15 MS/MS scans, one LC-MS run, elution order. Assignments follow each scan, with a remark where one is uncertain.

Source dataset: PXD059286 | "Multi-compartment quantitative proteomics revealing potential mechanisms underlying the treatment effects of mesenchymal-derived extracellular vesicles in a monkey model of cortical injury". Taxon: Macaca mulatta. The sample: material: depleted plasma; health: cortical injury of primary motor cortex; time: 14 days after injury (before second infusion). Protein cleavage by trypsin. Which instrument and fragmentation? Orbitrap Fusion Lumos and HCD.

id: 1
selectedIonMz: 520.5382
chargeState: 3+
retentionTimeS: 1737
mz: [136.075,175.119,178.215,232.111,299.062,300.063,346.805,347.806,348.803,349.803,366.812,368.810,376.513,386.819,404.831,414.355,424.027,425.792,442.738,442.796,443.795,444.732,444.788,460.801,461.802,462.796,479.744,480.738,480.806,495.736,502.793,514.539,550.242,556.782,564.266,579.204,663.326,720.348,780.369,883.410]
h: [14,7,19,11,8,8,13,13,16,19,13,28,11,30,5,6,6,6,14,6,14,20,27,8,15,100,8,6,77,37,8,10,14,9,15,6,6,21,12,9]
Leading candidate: C(pyrocam)C(cam)EHGMRENPMR 0.40
Observed mass: 1558.593 Da
Peaks accounted for:
m/z 175.119: y1
m/z 495.736: y8^2
m/z 564.266: y9^2
m/z 376.513: y9^3
m/z 579.204: b9^2
m/z 514.539: precursor-H2O^3

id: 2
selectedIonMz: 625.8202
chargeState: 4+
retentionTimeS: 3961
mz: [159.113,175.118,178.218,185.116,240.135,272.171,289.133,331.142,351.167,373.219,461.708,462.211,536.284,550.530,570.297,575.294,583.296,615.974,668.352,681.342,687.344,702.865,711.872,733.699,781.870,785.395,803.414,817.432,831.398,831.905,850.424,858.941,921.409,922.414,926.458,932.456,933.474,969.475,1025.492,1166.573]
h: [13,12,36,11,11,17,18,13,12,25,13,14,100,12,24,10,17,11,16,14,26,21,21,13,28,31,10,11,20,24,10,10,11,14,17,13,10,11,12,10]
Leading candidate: AVC(cam)KPVRC(cam)PAPVS(-h2o)FENGIYTPR 0.55; or AVC(cam)KPVRC(cam)PAPVSFE(-h2o)NGIYTPR 0.35
The fragments leave the site open.
From protein: Complement C2 (EGK_14737, A0A8J8XKY4) | Organism: Macaca mulatta | Observed mass: 2499.252 Da
Peaks accounted for under the best match:
m/z 175.118: y1
m/z 272.171: y2
m/z 373.219: y3
m/z 536.284: y4
m/z 583.296: y10^2
m/z 681.342: y12^2
m/z 615.974: y16^3
m/z 331.142: b3
m/z 570.297: b10^2
m/z 668.352: b12^2
m/z 702.865: b13^2
m/z 926.458: b17^2
m/z 803.414: y7-NH3
m/z 932.456: y8-NH3
m/z 831.905: b15-H2O^2
m/z 289.133: int(C(cam)K)

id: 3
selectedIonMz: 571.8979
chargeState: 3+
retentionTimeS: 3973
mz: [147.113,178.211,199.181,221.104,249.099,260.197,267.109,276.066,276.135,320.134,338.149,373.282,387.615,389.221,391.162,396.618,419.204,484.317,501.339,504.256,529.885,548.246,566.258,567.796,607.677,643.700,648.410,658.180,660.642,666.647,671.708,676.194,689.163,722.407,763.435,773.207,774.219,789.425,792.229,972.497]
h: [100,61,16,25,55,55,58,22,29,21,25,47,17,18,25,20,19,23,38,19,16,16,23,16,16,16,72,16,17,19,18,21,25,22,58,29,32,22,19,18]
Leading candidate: EHAVEGDC(cam)DFQLLK with an iron(III) ion in place of three protons (+52.911 Da) (unlocalised) 0.90
Observed mass: 1712.672 Da
Peaks accounted for:
m/z 147.113: y1
m/z 260.197: y2
m/z 373.282: y3
m/z 501.339: y4
m/z 648.410: y5
m/z 763.435: y6
m/z 267.109: b2
m/z 338.149: b3
m/z 676.194: b6
m/z 484.317: y4-NH3
m/z 249.099: b2-H2O
m/z 320.134: b3-H2O
m/z 419.204: b4-H2O
m/z 658.180: b6-H2O
m/z 773.207: b7-H2O
m/z 276.066: int(DC(cam))
m/z 276.135: int(FQ)
m/z 389.221: int(FQL)
m/z 391.162: int(DFQ)

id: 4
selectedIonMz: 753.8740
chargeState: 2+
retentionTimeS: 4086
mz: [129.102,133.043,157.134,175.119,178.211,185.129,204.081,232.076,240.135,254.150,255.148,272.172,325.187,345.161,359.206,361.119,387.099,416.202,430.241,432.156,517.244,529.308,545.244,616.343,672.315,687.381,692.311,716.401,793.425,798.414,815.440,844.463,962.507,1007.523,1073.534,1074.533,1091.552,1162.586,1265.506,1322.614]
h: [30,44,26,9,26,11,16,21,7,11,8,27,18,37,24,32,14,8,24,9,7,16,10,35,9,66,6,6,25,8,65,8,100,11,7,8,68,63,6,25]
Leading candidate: ALC(cam)AEFQASVASPR 0.75
Observed mass: 1505.733 Da
Peaks accounted for:
m/z 175.119: y1
m/z 272.172: y2
m/z 359.206: y3
m/z 430.241: y4
m/z 529.308: y5
m/z 616.343: y6
m/z 687.381: y7
m/z 815.440: y8
m/z 962.507: y9
m/z 1091.552: y10
m/z 1162.586: y11
m/z 1322.614: y12
m/z 185.129: b2
m/z 345.161: b3
m/z 416.202: b4
m/z 545.244: b5
m/z 692.311: b6
m/z 255.148: y2-NH3
m/z 798.414: y8-NH3
m/z 1073.534: y10-H2O
m/z 1074.533: y10-NH3
m/z 157.134: a2
m/z 517.244: a5
m/z 204.081: int(C(cam)A-CO)
m/z 232.076: int(C(cam)A)
m/z 361.119: int(C(cam)AE)
m/z 133.043: immonium C(cam)

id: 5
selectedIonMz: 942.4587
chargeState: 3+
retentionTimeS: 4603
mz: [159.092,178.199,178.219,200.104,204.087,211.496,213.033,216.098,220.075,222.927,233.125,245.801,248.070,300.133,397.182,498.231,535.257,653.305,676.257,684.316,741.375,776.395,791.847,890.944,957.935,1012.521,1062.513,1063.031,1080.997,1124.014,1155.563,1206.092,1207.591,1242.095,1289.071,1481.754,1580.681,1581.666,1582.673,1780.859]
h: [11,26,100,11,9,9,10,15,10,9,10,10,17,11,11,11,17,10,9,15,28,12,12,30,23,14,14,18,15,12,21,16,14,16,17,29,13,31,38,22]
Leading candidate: SGAQATWTELPW(ox)PHEKVDGALC(cam)VEK 0.35; or SGAQATWTELP(ox)WPHEKVDGALC(cam)VEK 0.05
The fragments leave the site open.
Observed mass: 2824.354 Da
Peaks accounted for under the best match:
m/z 535.257: y4
m/z 776.395: y7
m/z 1481.754: y13
m/z 741.375: y13^2
m/z 1780.859: y15
m/z 890.944: y15^2
m/z 1062.513: y18^2
m/z 1155.563: y19^2
m/z 1206.092: y20^2
m/z 216.098: b3
m/z 397.182: b5-H2O
m/z 498.231: b6-H2O
m/z 684.316: b7-H2O
m/z 1080.997: b20-NH3^2
m/z 159.092: immonium W

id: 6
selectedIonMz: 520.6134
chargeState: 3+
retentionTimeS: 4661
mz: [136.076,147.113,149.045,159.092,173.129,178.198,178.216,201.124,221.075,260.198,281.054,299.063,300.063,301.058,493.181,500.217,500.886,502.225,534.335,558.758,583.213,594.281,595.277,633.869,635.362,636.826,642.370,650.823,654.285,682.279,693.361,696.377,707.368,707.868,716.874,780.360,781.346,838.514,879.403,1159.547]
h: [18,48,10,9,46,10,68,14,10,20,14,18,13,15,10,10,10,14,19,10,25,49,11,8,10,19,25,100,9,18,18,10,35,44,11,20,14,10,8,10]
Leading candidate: M(ox)FS(-h2o)EPARADIALLK 0.20; or M(ox)FSE(-h2o)PARADIALLK 0.05
The fragments leave the site open.
Observed mass: 1558.818 Da
Peaks accounted for under the best match:
m/z 147.113: y1
m/z 260.198: y2
m/z 534.335: y10^2
m/z 493.181: b4
m/z 502.225: b9^2
m/z 558.758: b10^2
m/z 594.281: b11^2
m/z 650.823: b12^2
m/z 707.368: b13^2
m/z 707.868: b13^2+i

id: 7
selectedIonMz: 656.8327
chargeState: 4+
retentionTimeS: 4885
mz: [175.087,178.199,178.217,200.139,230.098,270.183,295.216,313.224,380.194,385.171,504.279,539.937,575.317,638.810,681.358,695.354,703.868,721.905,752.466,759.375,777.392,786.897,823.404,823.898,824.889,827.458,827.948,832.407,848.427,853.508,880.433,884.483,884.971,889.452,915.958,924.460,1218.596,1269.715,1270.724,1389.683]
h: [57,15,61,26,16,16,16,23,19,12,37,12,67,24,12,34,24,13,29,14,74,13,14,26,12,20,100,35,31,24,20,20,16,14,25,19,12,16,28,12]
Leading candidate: QYQGHLAVTTHGLPC(cam)LAW(ox)ASAQAK 0.40
Observed mass: 2623.302 Da
Peaks accounted for:
m/z 504.279: y5
m/z 575.317: y6
m/z 777.392: y7
m/z 848.427: y8
m/z 1218.596: y11
m/z 703.868: b13^2
m/z 832.407: b15^2
m/z 924.460: b17^2
m/z 200.139: y2-H2O
m/z 759.375: y7-H2O
m/z 380.194: y7-H2O^2
m/z 880.433: b8-NH3
m/z 638.810: b12-NH3^2
m/z 1389.683: b13-NH3
m/z 695.354: b13-NH3^2
m/z 823.404: b15-H2O^2
m/z 823.898: b15-NH3^2
m/z 915.958: b17-NH3^2

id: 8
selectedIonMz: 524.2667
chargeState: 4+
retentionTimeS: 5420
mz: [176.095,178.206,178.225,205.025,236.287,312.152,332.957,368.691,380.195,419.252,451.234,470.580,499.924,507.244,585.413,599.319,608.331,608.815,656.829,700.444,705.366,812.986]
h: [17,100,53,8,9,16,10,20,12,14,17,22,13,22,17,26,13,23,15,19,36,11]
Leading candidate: LHEAFSPD(-h2o)SYQHDLALLR 0.30; or LHEAFSPDS(-h2o)YQHDLALLR 0.05
The fragments leave the site open.
Observed mass: 2093.038 Da
Peaks accounted for under the best match:
m/z 585.413: y5
m/z 700.444: y6
m/z 419.252: y7^2
m/z 608.331: y10^2
m/z 705.366: y12^2
m/z 470.580: y12^3
m/z 380.195: b3
m/z 451.234: b4
m/z 599.319: y10-H2O^2

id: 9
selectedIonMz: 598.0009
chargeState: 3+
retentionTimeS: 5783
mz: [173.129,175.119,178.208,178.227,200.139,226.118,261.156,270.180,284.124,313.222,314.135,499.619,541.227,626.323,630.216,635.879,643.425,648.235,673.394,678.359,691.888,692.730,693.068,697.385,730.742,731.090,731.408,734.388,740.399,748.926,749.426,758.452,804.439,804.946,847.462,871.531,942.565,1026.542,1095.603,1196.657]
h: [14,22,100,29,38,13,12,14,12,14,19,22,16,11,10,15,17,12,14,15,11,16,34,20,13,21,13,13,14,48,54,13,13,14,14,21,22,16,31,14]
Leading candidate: AKLPDATPT(-h2o)ELAELVNK 0.25; or AKLPDATPTE(-h2o)LAELVNK 0.10
The fragments leave the site open.
Observed mass: 1790.981 Da
Peaks accounted for under the best match:
m/z 261.156: y2
m/z 673.394: y6
m/z 1095.603: y10
m/z 1196.657: y11
m/z 740.399: y14^2
m/z 200.139: b2
m/z 313.222: b3
m/z 697.385: b7

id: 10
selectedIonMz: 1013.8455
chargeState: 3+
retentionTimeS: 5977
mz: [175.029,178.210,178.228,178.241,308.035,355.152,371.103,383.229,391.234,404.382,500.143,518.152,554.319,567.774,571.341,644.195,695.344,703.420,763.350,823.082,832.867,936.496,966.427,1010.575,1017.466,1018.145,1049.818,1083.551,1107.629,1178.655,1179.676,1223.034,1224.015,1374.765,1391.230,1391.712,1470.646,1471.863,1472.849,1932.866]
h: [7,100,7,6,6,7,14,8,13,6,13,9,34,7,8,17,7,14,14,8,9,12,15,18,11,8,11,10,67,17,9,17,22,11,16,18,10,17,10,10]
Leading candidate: C(cam)PPC(cam)TPERLAAC(cam)GPPPVAPPAAVAAVAGGAR picked at isotope +1 0.60
Observed mass: 3038.515 Da (M+1 peak)
Peaks accounted for:
m/z 1010.575: y12
m/z 1107.629: y13
m/z 554.319: y13^2
m/z 1178.655: y14
m/z 1374.765: y16
m/z 1471.863: y17
m/z 1391.230: y29^2
m/z 1470.646: b13
m/z 832.867: b15^2
m/z 391.234: int(PPPV)

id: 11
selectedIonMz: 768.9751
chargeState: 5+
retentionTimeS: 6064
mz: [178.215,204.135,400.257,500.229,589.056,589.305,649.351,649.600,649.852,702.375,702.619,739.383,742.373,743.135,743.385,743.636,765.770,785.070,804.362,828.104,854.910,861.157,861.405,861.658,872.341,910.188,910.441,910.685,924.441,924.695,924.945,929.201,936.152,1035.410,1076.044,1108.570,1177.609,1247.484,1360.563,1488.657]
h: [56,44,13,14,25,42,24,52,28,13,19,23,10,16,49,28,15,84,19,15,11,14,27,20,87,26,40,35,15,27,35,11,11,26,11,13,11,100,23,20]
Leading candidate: C(pyrocam)SLRPC(cam)DYPDIKHGGLYYESMRRPYFPVPVGK 0.35
Observed mass: 3839.839 Da
Peaks accounted for:
m/z 204.135: y2
m/z 400.257: y4
m/z 1108.570: y19^2
m/z 739.383: y19^3
m/z 785.070: y20^3
m/z 936.152: y24^3
m/z 500.229: b4
m/z 872.341: b7
m/z 1035.410: b8
m/z 1247.484: b10
m/z 1360.563: b11
m/z 1488.657: b12
m/z 804.362: b13-H2O^2

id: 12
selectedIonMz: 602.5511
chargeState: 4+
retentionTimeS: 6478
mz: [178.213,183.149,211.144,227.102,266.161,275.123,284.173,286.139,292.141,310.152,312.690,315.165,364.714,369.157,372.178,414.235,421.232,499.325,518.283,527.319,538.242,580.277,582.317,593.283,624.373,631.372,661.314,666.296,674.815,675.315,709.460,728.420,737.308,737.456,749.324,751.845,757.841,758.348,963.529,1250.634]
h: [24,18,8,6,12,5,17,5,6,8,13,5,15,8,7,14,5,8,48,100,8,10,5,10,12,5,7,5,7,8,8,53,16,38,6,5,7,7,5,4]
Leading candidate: KGEVLPLPEANFPSFPLPHHK with an iron(III) ion in place of three protons (+52.911 Da); the site is not settled 0.90
Observed mass: 2406.175 Da
Peaks accounted for:
m/z 284.173: y2
m/z 421.232: y3
m/z 518.283: y4
m/z 631.372: y5
m/z 728.420: y6
m/z 364.714: y6^2
m/z 315.165: b3
m/z 414.235: b4
m/z 527.319: b5
m/z 624.373: b6
m/z 312.690: b6^2
m/z 737.456: b7
m/z 674.815: b12^2
m/z 266.161: y2-H2O
m/z 666.296: b12-NH3^2
m/z 757.841: b14-H2O^2
m/z 499.325: a5
m/z 709.460: a7
m/z 183.149: int(LP-CO)
m/z 211.144: int(LP)
m/z 286.139: int(GEV)
m/z 372.178: int(PHH)
m/z 582.317: int(PLPHH)
m/z 675.315: b12^2+i
m/z 758.348: b14-H2O^2+i

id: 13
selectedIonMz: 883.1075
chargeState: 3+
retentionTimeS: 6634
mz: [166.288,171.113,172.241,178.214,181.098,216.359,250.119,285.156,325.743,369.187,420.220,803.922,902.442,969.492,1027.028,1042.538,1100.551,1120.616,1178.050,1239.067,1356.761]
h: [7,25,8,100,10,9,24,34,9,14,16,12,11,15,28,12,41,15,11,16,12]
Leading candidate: VANYFDW(diox)ISYHVGRPLISQHNV 0.40
Observed mass: 2646.301 Da
Peaks accounted for:
m/z 369.187: y3
m/z 1120.616: y10
m/z 1356.761: y12
m/z 803.922: y14^2
m/z 969.492: y16^2
m/z 1027.028: y17^2
m/z 1100.551: y18^2
m/z 171.113: b2
m/z 285.156: b3

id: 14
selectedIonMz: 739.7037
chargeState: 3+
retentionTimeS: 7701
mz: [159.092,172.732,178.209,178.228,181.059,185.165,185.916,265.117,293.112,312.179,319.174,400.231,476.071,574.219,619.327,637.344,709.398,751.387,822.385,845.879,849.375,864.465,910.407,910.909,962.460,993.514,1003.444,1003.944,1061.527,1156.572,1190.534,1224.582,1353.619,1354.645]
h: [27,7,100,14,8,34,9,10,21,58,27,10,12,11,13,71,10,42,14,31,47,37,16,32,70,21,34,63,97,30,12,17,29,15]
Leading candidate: (pyro)-EGAIHTEELVYELNPLDHR 0.30
Observed mass: 2216.089 Da
Peaks accounted for:
m/z 312.179: y2
m/z 637.344: y5
m/z 319.174: y5^2
m/z 751.387: y6
m/z 864.465: y7
m/z 993.514: y8
m/z 1156.572: y9
m/z 849.375: b8
m/z 962.460: b9
m/z 1061.527: b10
m/z 1224.582: b11
m/z 1353.619: b12
m/z 619.327: y5-H2O
m/z 265.117: int(YE-CO)
m/z 293.112: int(YE)

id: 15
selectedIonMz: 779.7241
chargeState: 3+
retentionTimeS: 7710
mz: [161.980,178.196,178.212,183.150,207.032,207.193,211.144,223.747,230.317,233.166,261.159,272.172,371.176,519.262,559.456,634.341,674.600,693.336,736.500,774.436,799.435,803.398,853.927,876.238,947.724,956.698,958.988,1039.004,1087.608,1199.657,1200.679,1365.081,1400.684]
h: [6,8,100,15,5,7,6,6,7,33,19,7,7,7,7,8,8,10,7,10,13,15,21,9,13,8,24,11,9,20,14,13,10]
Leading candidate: FIC(cam)PLTGMW(diox)PINTLKC(cam)TPR 0.30; or FIC(cam)PLTGM(diox)WPINTLKC(cam)TPR 0.10
The fragments leave the site open.
Observed mass: 2336.150 Da
Peaks accounted for under the best match:
m/z 272.172: y2
m/z 774.436: y6
m/z 1199.657: y10
m/z 803.398: y13^2
m/z 853.927: y14^2
m/z 958.988: y16^2
m/z 1039.004: y17^2
m/z 261.159: b2
m/z 1400.684: y11-NH3
m/z 233.166: a2
m/z 371.176: int(IC(cam)P)